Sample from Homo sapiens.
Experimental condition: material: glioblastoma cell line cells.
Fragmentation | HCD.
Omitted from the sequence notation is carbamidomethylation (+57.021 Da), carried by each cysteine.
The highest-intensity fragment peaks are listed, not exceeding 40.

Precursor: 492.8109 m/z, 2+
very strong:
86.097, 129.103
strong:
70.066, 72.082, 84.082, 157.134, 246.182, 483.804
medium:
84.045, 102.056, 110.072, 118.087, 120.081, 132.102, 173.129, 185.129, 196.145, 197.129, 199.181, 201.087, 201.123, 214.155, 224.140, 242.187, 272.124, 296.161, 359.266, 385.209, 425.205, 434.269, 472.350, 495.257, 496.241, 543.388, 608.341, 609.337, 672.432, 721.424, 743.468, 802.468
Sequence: none found
Precursor neutral mass: 983.607 Da